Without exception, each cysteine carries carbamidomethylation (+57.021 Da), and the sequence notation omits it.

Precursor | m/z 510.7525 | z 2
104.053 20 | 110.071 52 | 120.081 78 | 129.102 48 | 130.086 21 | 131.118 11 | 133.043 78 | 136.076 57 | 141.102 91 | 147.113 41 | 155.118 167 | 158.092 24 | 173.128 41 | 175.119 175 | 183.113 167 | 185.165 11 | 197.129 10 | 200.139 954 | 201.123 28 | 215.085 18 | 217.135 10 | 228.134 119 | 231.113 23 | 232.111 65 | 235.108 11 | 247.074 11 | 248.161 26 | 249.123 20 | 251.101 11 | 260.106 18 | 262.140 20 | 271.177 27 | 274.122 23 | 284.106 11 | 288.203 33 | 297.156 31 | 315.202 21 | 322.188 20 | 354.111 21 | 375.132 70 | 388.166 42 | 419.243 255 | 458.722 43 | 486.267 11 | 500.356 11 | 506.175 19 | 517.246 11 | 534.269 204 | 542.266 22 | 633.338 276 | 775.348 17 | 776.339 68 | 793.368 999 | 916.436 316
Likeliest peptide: NICVDMLR
Confidence: 0.99
Calculated monoisotopic mass: 1019.4892 Da
Share of listed intensity explained: 70%
Bonds covered: 6 of 7
From protein: Tetratricopeptide repeat protein 29 (TTC29, Q8NA56)
Position in protein: 67-74
Measured neutral mass: 1019.490 Da
Order not fixed by the main ion series: N1-I2
Fragment assignments: y1 175.119 | y2 288.203 | y3 419.243 | y4 534.269 | y5 633.338 | y6 793.368 | b2 228.134 | b3 388.166 | y1-NH3 158.092 | y2-NH3 271.177 | y4-NH3 517.246 | y6-NH3 776.339 | a2 200.139 | int. CV-CO 232.111 | int. DM 247.074 | int. CV 260.106 | int. IC 274.122 | int. CVD 375.132 | int. CVDM 506.175 | immonium M 104.053 | immonium C(cam) 133.043

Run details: organism=Homo sapiens. Sample conditions: material: ejaculated spermatozoa. The peptides result from digestion with trypsin. Fragmentation by HCD.